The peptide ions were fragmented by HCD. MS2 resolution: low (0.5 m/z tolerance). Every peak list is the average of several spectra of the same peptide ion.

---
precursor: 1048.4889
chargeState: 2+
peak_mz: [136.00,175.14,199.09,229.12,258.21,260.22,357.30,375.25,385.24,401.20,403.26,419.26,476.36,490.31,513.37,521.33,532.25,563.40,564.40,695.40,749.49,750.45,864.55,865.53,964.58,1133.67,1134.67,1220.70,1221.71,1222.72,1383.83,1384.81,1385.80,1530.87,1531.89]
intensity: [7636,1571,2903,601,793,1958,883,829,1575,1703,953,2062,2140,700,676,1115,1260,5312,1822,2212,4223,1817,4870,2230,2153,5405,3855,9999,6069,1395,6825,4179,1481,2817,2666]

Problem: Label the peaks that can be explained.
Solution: [(260.22, "y2 +LK"), (476.36, "y4 +SE"), (563.40, "y5 +S"), (749.49, "y7 +SV"), (864.55, "y8 +D"), (1133.67, "y11 +GLV"), (1220.70, "y12 +S"), (1383.83, "y13 +Y"), (1530.87, "y14 +F"), (419.26, "b4-18"), (695.40, "b6-18"), (136.00, "immonium Y"), (564.40, "y5 isotope"), (750.45, "y7 isotope"), (865.53, "y8 isotope"), (1134.67, "y11 isotope"), (1221.71, "y12 isotope"), (1384.81, "y13 isotope"), (1531.89, "y14 isotope")]

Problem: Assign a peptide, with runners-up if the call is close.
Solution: EGYSEFYSGLVDSVSSELK (confidence 99%)

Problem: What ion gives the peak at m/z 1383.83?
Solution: Ion y13 is the peak at m/z 1383.83: the last 13 residues (YSGLVDSVSSELK), charge 1+.

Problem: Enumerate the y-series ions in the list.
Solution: y2, y4, y5, y7, y8, y11, y12, y13 and y14.

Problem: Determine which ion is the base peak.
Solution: m/z 1220.70: y12, the last 12 residues (SGLVDSVSSELK), charge 1+.